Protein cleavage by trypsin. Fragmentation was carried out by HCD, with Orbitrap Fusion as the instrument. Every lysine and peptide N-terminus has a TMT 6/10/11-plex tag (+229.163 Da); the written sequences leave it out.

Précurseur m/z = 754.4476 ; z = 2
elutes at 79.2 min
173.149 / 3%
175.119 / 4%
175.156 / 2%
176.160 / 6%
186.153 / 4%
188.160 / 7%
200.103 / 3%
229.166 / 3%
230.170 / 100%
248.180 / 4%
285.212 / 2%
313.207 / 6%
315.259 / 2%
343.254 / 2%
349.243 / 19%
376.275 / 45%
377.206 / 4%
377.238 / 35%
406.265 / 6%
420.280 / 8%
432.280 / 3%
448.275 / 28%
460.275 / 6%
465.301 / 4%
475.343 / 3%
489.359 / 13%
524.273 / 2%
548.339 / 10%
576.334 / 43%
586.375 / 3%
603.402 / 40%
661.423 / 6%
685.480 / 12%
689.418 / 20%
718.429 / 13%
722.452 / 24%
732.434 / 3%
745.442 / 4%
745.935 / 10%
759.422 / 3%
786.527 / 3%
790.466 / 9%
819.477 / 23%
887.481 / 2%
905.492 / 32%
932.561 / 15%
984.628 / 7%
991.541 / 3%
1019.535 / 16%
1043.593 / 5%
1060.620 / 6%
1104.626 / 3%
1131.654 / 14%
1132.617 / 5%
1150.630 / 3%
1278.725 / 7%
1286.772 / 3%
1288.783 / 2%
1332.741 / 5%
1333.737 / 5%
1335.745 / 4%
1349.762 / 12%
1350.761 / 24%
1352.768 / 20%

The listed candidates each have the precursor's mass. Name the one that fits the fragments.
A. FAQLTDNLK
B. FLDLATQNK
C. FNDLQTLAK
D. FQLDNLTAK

Answer: A

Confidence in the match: 99%
Labelled peaks: 200.10 is internal AQ, 230.17 is cleaved tag, 349.24 is a1, 376.28 is y1, 377.24 is b1, 420.28 is a2, 448.28 is b2, 489.36 is y2, 548.34 is a3, 576.33 is b3, 586.38 is y3-NH3, 603.40 is y3, 661.42 is a4, 689.42 is b4, 718.43 is y4, 745.44 is precursor-H2O++, 745.94 is precursor-NH3++, 790.47 is b5, 819.48 is y5, 887.48 is b6-H2O, 905.49 is b6, 932.56 is y6, 991.54 is a7, 1019.54 is b7, 1043.59 is y7-NH3, 1060.62 is y7, 1104.63 is a8, 1131.65 is y8, 1132.62 is b8